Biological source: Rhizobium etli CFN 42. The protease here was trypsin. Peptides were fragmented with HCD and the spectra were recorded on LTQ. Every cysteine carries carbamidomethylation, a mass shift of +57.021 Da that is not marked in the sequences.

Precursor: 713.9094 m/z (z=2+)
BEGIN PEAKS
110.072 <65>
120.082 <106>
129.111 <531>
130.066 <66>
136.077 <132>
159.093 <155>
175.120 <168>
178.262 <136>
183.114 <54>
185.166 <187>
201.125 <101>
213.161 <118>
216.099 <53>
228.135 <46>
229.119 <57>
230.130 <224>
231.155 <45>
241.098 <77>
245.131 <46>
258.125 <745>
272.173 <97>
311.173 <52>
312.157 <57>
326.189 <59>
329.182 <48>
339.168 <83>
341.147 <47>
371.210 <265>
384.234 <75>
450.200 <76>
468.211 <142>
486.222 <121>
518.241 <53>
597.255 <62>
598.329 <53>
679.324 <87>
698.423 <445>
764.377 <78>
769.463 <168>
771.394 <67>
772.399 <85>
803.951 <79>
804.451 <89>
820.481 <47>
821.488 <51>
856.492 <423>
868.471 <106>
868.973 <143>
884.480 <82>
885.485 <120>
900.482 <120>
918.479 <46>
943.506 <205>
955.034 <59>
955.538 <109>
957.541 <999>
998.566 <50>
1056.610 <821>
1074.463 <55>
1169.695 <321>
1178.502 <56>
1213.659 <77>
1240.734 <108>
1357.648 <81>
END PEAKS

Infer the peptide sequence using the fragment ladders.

For precursor m/z 713.9094 and charge 2+: neutral mass 1425.804 Da.

y series | from C-terminus | start H2O + H+ (19.018):
y1 175.120: +156.102 = R
y(n) 698.423: +523.303 = residues not identified by this step
y(n) 769.463: +71.040 = A
y(n) 856.492: +87.029 = S
y(n) 957.541: +101.049 = T
y(n) 1056.610: +99.069 = V
y(n) 1169.695: +113.085 = L/I
y(n) 1240.734: +71.039 = A
What remains between the final y ion and the whole peptide (MH+)? 186.08 = W

Beginning at a proton (1.007), read the b ions from the N-terminus:
b2 258.125: +257.118 = a mass that would fit A + W, or E + K, or E + Q
b3 371.210: +113.085 = L/I

Result: WALVTSA(523.303 Da)R, incomplete where a mass is shown. L = Leu or Ile.

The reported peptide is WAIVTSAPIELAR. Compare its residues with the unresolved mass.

523.303 = PIELA (calculated 523.301)
The whole peptide comes to 1425.798 Da, against 1425.804 measured.

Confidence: 99%
Identified fragments: imm W 159.093, y1 175.120, internal-VT-H2O 183.114, internal-IV-CO 185.166, internal-VT 201.125, internal-IV 213.161, a2 230.130, b2 258.125, b3 371.210, y6 698.423, y7 769.463, y8 856.492, y9 957.541, y10 1056.610, y11 1169.695, y12 1240.734